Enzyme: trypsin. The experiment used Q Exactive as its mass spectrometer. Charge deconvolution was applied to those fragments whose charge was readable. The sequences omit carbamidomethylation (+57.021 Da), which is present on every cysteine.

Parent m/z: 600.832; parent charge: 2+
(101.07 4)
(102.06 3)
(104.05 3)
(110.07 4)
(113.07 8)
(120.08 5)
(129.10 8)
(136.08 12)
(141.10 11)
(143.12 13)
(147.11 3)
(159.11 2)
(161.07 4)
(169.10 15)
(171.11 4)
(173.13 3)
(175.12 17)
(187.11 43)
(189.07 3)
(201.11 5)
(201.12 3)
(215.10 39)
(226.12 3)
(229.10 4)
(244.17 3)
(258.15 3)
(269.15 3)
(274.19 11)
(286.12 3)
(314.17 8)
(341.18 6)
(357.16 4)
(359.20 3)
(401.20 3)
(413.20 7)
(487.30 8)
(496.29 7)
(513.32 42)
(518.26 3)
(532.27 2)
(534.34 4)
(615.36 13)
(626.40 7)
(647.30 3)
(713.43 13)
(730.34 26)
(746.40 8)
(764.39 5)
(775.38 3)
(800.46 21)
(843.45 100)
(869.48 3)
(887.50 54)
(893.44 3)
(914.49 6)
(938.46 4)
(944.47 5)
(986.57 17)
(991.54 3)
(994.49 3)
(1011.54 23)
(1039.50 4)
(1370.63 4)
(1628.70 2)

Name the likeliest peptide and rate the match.
1. DVVSSSIPLQR | almost certain, 99%

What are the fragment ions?
175.12 [y1]; 513.32 [y4]; 626.40 [y5]; 713.43 [y6]; 800.46 [y7]; 887.50 [y8]; 986.57 [y9]; 215.10 [b2]; 314.17 [b3]; 401.20 [b4]; 496.29 [y4-NH3]; 187.11 [a2]; 173.13 [internal SI-CO]; 201.12 [internal SI]; 101.07 [Imm-Q]

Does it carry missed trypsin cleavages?
No site was missed.

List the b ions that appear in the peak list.
b2, b3 and b4.

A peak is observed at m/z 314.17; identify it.
m/z: 314.17 | Ion: b3 | Description: the first 3 residues (DVV), charge 1+